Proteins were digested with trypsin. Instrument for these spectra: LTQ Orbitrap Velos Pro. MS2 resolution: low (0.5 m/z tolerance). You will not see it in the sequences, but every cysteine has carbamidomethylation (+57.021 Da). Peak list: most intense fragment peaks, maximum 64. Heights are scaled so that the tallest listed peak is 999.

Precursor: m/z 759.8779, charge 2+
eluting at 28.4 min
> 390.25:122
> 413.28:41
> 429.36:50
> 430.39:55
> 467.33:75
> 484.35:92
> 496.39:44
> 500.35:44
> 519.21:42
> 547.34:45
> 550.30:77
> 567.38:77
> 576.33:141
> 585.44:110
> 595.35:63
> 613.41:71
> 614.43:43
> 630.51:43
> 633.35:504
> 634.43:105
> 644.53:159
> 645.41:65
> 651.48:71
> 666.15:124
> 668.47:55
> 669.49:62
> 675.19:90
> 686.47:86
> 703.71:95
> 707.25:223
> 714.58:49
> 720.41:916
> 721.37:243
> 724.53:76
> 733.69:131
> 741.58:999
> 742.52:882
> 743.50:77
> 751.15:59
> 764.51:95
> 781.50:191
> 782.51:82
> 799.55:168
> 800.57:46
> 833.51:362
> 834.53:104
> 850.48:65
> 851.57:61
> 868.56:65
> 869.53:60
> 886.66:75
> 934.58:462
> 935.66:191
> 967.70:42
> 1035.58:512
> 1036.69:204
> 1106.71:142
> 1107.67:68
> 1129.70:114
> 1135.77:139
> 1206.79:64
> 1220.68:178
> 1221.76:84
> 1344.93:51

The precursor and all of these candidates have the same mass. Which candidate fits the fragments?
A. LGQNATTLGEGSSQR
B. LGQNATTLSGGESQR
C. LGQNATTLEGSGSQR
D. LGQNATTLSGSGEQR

The answer is B.

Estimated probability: 0.99
Peaks accounted for: y3 (390.25), b4 (413.28), b5-NH3 (467.33), b5 (484.35), y4 (519.21), b6-H2O (567.38), y5 (576.33), b6 (585.44), y6 (633.35), y6+i (634.43), y13-H2O^2 (666.15), b7-H2O (668.47), b7-NH3 (669.49), y13^2 (675.19), b7 (686.47), y14^2 (703.71), y7 (720.41), y7+i (721.37), precursor-H2O^2 (751.15), b8-H2O (781.50), b8 (799.55), b8+i (800.57), y8 (833.51), y8+i (834.53), b9-H2O (868.56), b9 (886.66), y9 (934.58), y9+i (935.66), y10 (1035.58), y10+i (1036.69), y11 (1106.71), y11+i (1107.67), b12 (1129.70), y12 (1220.68), y12+i (1221.76)